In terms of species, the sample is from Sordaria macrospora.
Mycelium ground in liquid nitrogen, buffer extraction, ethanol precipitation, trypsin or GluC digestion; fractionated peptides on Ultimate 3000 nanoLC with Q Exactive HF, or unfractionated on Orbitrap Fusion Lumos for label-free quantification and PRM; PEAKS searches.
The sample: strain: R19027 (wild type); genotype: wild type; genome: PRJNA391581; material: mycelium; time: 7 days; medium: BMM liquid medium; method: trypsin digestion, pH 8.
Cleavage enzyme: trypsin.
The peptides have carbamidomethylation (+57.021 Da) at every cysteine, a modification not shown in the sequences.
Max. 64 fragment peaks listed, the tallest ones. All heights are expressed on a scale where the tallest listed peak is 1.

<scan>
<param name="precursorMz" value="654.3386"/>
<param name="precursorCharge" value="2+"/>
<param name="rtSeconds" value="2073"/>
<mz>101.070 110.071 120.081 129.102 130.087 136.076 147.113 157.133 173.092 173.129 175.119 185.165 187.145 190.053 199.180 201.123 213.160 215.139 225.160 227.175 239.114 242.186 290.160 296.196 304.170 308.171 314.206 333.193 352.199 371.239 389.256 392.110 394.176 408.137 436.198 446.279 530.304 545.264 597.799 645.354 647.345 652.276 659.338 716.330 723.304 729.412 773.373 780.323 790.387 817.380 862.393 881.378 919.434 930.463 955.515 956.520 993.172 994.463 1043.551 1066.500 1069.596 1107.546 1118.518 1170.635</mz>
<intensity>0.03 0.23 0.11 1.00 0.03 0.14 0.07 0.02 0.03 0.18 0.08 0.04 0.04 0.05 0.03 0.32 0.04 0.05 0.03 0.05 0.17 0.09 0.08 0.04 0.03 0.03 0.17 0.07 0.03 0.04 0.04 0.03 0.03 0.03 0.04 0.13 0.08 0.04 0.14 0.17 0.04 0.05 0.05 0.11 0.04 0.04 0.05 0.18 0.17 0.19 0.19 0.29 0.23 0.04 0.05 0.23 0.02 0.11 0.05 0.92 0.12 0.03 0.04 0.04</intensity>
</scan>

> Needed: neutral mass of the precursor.
1306.663 Da, where the mass equals 2 times (m/z − 1.00728).

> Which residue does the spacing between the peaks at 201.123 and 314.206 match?
Gap: 113.083 | Match: leucine or isoleucine (L/I) | Residue mass: 113.084

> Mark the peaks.
175.119 → y(1) +R
436.198 → y(4) +GM[Oxidation]G
652.276 → y(6) +SE
723.304 → y(7) +A
780.323 → y(8) +G
881.378 → y(9) +T
994.463 → y(10) +L
1107.546 → y(11) +L
201.123 → b(2) +TV
314.206 → b(3) +L
716.330 → y(8)-CH4SO
817.380 → y(9)-CH4SO
930.463 → y(10)-CH4SO
1043.551 → y(11)-CH4SO
545.264 → y(11)-H2O²⁺
296.196 → b(3)-H2O
173.129 → a(2)

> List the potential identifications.
TVLLTGASEGM[Oxidation]GR (90%)
Probably mixed in: IKFEMEQNLR [z=2] - b(2) 242.186, b(3) 389.256, y(4) 530.304, y(6) 790.387, y(7) 919.434, y(8) 1066.500